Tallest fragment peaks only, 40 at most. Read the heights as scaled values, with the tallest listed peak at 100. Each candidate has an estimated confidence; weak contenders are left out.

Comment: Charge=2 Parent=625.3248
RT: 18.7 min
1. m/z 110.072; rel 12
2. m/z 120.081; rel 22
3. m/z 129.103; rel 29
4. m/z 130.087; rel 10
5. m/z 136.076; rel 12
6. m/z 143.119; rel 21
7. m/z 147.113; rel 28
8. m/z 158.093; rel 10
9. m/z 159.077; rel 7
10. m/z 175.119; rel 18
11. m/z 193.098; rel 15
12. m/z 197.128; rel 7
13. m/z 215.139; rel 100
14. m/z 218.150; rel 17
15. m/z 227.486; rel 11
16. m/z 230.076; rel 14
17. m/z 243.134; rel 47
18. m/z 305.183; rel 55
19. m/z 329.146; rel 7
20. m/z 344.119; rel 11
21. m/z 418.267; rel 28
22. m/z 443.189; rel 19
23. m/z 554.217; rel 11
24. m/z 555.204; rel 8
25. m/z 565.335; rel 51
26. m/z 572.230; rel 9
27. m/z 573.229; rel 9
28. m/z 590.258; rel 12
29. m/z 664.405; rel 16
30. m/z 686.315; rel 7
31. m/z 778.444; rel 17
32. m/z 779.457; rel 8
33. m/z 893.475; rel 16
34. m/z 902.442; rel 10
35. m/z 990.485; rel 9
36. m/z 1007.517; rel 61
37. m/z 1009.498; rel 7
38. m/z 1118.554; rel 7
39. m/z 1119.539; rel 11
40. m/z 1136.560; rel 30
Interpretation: IENDNVFISAK
Posterior probability: 99%
Elemental formula: C55H88N14O19; Calculated mass: 1248.6350 Da; Precursor mass error: +0.0 ppm; Matched intensity: 77%; Bond coverage: 10 of 10; Neutral mass: 1248.635 Da; Order not shown by the fragments: none
Explained peaks:
ion	m/z
a(2)	215.139
y(9)	1007.517
y(3)	305.183
y(5)	565.335
b(2)	243.134
y(10)	1136.560
y(1)-H2O	129.103
y(1)	147.113
y(4)	418.267
imm F	120.081
int NDNV	443.189
y(7)	778.444
y(2)	218.150
y(8)	893.475
y(6)	664.405
int ND	230.076
int NDN	344.119
y(10)-NH3	1119.539
y(1)-NH3	130.087
y(9)-NH3	990.485
y(10)-H2O	1118.554
int DNV	329.146
int SA	159.077

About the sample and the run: The peptides result from digestion with trypsin. Fragment spectra were generated by HCD and measured on Q Exactive HF.